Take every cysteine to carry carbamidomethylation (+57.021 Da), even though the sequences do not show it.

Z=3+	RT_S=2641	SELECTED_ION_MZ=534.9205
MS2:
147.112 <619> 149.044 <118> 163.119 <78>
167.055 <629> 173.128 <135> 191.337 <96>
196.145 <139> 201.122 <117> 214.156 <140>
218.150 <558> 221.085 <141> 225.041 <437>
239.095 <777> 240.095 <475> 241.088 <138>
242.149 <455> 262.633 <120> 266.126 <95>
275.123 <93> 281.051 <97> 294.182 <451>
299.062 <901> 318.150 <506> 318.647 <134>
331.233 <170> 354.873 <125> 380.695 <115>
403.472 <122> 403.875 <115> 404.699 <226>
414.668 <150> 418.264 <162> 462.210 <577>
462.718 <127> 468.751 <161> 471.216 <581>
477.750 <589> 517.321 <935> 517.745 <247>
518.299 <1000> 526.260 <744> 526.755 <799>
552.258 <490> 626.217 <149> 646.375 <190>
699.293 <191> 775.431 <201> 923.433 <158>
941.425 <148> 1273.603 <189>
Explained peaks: 147.112: y1, 218.150: y2, 331.233: y3, 418.264: y4, 646.375: y6, 552.258: b5, 699.293: b6, 414.668: b7²⁺, 201.122: y2-NH3, 517.745: y9-NH3²⁺
Suggested sequence: SQHQAM[+15.9949]EEEVSIAK
Confidence: 99%
Next best: -
Modifications: oxidation on M6
Theoretical neutral mass: 1601.7355 Da
Mass error: +2.6 ppm
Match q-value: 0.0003
Protein: Outer membrane export factor (tolC, Q6MPG7)
Residues: 261-274
Organism: Bdellovibrio bacteriovorus
Residues whose order the peaks leave open: S1-A5, E9-V10

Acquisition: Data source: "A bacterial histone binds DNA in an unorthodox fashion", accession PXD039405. Experimental condition: organism: Bdellovibrio bacteriovorus; material: cells; extract: whole cell extract; method: Q Exactive, HCD, 120 min gradient. The digesting enzyme was trypsin. Dissociation method: HCD.